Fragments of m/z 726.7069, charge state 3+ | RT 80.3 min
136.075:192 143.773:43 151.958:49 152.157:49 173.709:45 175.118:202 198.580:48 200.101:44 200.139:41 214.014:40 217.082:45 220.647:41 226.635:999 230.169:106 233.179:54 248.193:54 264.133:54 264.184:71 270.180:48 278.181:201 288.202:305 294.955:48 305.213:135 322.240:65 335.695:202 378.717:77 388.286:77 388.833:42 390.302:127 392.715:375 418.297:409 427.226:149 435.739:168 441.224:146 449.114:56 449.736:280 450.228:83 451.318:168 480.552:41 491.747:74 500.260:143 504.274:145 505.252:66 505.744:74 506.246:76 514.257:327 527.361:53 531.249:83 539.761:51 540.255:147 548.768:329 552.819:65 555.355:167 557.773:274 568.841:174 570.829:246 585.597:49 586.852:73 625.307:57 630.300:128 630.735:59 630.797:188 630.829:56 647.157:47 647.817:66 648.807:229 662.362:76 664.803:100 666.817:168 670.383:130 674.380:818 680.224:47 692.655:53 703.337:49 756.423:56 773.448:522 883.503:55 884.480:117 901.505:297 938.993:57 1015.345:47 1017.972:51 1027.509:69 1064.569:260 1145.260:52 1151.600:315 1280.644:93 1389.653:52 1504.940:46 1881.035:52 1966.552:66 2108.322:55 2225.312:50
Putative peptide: [+304.2071]-IHDNNESYQVGLSELR (99%)
Modifications: a TMTpro tag on the N-terminus
Elemental formula: C87[13C]7H149N25[15N]2O32
Calculated monoisotopic mass: 2177.1038 Da
Source protein: RB1-inducible coiled-coil protein 1 (Rb1cc1, Q9ESK9)
What each peak is: y1 +R (175.118) | y2 +L (288.202) | y4 +SE (504.274) | y6 +GL (674.380) | y7 +V (773.448) | y8 +Q (901.505) | y9 +Y (1064.569) | y10 +S (1151.600) | y11 +E (1280.644) | b1 +[+304.2071]-I (418.297) | b2 +H (555.355) | b2++ (278.181) | b3 +D (670.383) | b3++ (335.695) | b4++ +N (392.715) | b5++ +N (449.736) | b6 +E (1027.509) | b6++ (514.257) | b7++ +S (557.773) | b9++ +YQ (703.337) | y7-NH3 (756.423) | y7-NH3++ (378.717) | y8-H2O (883.503) | y8-NH3 (884.480) | b5-NH3++ (441.224) | b6-H2O++ (505.252) | b6-NH3++ (505.744) | b7-H2O++ (548.768) | b8-H2O++ (630.300) | b8-NH3++ (630.797) | a1 (390.302) | a2 (527.361) | internal ES (217.082) | internal VGL (270.180) | Imm-Y (136.075) | whole tag (305.213) | b6-NH3++ M+1 (506.246)

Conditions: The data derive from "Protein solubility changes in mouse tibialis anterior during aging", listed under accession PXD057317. Taxonomy: Mus musculus. Recorded for this sample: material: tibialis anterior muscle; fraction: 54. Proteolysis was carried out with trypsin. Setup: Orbitrap Exploris 480, HCD.